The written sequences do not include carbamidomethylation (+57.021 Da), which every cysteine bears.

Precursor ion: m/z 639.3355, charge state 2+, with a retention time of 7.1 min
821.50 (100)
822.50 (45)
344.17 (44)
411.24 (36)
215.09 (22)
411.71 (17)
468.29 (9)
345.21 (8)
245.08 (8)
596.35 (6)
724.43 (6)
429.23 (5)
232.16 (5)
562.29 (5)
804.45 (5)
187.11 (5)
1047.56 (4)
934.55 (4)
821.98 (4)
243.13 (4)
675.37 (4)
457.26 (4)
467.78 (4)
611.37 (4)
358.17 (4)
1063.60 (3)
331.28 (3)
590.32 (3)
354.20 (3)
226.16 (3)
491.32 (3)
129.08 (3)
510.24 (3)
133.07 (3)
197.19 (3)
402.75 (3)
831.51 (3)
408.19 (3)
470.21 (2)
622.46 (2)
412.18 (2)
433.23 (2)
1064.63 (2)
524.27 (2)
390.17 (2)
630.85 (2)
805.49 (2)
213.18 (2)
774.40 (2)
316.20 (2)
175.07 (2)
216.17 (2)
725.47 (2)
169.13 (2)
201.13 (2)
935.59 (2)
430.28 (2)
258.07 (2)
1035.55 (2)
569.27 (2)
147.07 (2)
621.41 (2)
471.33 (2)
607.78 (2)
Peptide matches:
- VDEIPQQHVGR (confident, 99%)
PTMs: none
Error: +3.2 ppm
Explained intensity: 61%
Bond coverage: 9 of 10
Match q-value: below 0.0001
Protein match: AAA family ATPase, CDC48 subfamily (Nmar_0011, A9A502)
Protein positions: 8-18
Species: Nitrosopumilus maritimus
Neutral mass: 1276.656 Da
Order not shown by the fragments: V1-D2
Assignments: 175.07 -> y1, 187.11 -> a2, 197.19 -> b2-H2O, 215.09 -> b2, 232.16 -> y2, 316.20 -> a3, 331.28 -> y3, 344.17 -> b3, 411.24 -> y7 2+, 429.23 -> a4, 457.26 -> b4, 467.78 -> y8 2+, 468.29 -> y4, 596.35 -> y5, 724.43 -> y6, 725.47 -> y6 isotope, 804.45 -> y7-NH3, 805.49 -> y7-NH3 isotope, 821.50 -> y7, 934.55 -> y8, 935.59 -> y8 isotope, 1063.60 -> y9, 1064.63 -> y9 isotope

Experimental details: The sample was taken from Nitrosopumilus maritimus SCM1. Conditions of this sample: strain: SCM1; material: whole cells; medium: trace metal clean medium with 1 mM ammonia. Proteolysis was carried out with trypsin. Recorded on Orbitrap Fusion. MS2 resolution: low (0.5 m/z tolerance).